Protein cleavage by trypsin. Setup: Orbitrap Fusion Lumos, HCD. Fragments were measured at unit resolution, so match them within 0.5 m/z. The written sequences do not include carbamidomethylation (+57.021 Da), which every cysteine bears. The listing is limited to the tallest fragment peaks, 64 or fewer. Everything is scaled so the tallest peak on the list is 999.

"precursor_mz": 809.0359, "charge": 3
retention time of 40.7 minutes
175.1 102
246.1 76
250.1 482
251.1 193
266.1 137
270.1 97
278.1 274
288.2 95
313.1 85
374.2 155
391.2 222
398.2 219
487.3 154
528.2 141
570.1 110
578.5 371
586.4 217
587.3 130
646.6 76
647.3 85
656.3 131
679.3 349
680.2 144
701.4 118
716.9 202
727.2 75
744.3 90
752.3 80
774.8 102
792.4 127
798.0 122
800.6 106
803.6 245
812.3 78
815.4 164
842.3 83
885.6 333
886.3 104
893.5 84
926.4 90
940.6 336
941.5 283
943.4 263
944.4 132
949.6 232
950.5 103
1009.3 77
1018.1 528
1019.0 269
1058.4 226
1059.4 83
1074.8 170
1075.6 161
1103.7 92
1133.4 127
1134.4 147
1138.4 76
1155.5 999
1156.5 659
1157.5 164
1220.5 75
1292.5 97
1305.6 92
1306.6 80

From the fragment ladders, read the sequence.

Since the precursor at m/z 809.0359 has charge 3+, its neutral mass is 2424.086 Da.

y ions, from the C-terminus, starting at water plus a proton (19.018):
y1 175.1: +156.1 = R
y2 246.1: +71.0 = A
y3 374.2: +128.1 = K/Q
y4 487.3: +113.1 = L/I
y5 586.4: +99.1 = V
y6 701.4: +115.0 = D
y7 815.4: +114.0 = N
y8 943.4: +128.0 = K/Q
y9 1058.4: +115.0 = D
y10 1155.5: +97.1 = P
y11 1292.5: +137.0 = H
Difference between MH+ and the last y ion: 1132.6 = an unread stretch

From the N-terminus, the b series, with one proton (1.007) as its origin:
b2 278.1: +277.1 = a mass that would fit N + Y
b3 391.2: +113.1 = L/I
b4 528.2: +137.0 = H
b5 656.3: +128.1 = K/Q
b6 842.3: +186.0 = W
b8 1133.4: +291.1 = a mass that would fit C(+57.02) + M, or K/Q + Y

The steps fix (277.1 Da)LH(K/Q)W(291.1 Da)HPD(K/Q)NDVL(K/Q)AR, where a mass stands for residues that they leave open. L is written for L/I.

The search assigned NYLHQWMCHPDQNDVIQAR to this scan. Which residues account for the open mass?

277.1: NY, 277.106 by calculation
291.1: MC(cam), 291.071 by calculation
Peptide mass: 2424.085 Da (calculated).

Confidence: confident, 99%
Annotated peaks: 175.1 = y1, 246.1 = y2, 250.1 = a2, 278.1 = b2, 374.2 = y3, 391.2 = b3, 487.3 = y4, 528.2 = b4, 578.5 = y10^2, 586.4 = y5, 647.3 = y11^2 or b15^3, 656.3 = b5, 679.3 = y16^3, 701.4 = y6, 716.9 = y17^3, 792.4 = y13^2, 815.4 = y7, 842.3 = b6, 885.6 = y14^2, 926.4 = y8-NH3, 943.4 = y8, 944.4 = y8 M+1, 949.6 = y15^2, 1018.1 = y16^2, 1058.4 = y9, 1059.4 = y9 M+1, 1074.8 = y17^2, 1133.4 = b8, 1138.4 = y10-NH3, 1155.5 = y10, 1156.5 = y10 M+1, 1292.5 = y11